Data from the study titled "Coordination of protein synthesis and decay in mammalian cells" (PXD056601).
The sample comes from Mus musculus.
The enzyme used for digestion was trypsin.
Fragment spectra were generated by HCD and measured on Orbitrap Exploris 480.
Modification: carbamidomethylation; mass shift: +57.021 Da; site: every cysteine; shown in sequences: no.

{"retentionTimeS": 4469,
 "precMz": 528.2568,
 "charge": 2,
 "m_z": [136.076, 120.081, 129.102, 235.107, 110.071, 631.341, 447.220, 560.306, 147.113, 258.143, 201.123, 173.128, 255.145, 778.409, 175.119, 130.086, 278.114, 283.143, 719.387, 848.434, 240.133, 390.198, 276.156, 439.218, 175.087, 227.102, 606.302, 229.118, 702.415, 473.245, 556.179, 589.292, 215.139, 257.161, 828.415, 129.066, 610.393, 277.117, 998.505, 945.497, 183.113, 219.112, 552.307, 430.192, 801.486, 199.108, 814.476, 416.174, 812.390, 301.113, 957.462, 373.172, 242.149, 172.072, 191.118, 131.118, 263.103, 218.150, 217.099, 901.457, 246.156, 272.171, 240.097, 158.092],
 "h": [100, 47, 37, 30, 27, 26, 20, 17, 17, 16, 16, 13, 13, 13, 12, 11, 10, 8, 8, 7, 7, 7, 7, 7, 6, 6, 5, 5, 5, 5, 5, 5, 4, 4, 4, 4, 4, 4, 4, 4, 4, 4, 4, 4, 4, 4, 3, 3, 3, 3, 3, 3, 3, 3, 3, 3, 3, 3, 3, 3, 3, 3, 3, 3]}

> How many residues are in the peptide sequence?
It has 10 residues.

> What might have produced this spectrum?
GGYFALGNEK
Match probability: 90%
Other candidates: -

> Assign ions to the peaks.
120.08 = Imm-F, 129.10 = y_1-H2O, 130.09 = y_1-NH3, 136.08 = Imm-Y, 147.11 = y_1, 172.07 = internal GN, 191.12 = internal FA-CO, 219.11 = internal FA, 242.15 = internal ALG, 258.14 = y_2-H2O, 276.16 = y_2, 278.11 = b_3, 301.11 = internal GNE, 373.17 = y_3-NH3, 390.20 = y_3, 430.19 = y_4-NH3, 447.22 = y_4, 560.31 = y_5, 631.34 = y_6, 778.41 = y_7

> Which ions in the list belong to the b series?
b3.